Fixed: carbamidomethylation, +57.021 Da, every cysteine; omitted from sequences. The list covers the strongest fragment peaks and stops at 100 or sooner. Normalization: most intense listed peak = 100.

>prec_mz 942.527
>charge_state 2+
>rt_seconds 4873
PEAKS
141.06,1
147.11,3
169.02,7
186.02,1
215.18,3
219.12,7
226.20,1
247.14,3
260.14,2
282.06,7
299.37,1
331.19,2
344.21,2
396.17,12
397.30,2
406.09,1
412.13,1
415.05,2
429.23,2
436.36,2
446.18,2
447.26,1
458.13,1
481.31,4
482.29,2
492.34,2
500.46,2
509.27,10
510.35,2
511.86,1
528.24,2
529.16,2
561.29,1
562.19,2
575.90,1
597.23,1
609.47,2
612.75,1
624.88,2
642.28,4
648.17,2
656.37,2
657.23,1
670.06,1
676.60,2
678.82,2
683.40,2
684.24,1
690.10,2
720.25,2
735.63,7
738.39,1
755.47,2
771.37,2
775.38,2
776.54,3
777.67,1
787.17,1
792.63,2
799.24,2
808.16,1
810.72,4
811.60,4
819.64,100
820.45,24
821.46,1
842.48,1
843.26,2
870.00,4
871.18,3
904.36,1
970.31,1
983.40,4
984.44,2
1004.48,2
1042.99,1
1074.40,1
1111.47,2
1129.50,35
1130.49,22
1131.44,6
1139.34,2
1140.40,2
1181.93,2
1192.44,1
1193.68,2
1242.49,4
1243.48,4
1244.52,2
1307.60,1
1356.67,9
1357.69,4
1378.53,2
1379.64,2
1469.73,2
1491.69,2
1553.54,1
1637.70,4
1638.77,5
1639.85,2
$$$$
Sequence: FVPALNIPKETLDDALK [confident, 99%]
Modified residues: none
Molecular formula: C87H142N20O26
Cleavages seen: 9 of 16
Neutral mass: 1883.039 Da
Stretches of unproven order: F1-V2, P3-A4, P8-D13
Assignments: 819.64 = y15 2+, 1129.50 = y10, 1130.49 = y10 iso1, 1356.67 = y12, 219.12 = a2, 735.63 = y13 2+, 1357.69 = y12 iso1, 642.28 = b6, 1242.49 = y11, 1637.70 = y15, 247.14 = b2, 147.11 = y1, 429.23 = y4-NH3, 446.18 = y4, 331.19 = y3, 1193.68 = b11-NH3, 755.47 = b7, 415.05 = b4, 678.82 = y12 2+, 260.14 = y2

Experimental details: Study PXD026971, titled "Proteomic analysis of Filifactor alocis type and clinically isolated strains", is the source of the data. Source organism: Filifactor alocis. Experimental condition: material: cells; medium: fastidious anaerobe agar; time: 3 days; extract: tryptic digest (PreOmics iST). Proteins were digested with trypsin. Note that the data were acquired on Orbitrap Fusion with HCD fragmentation. The fragment scans are low resolution (about ±0.5 m/z).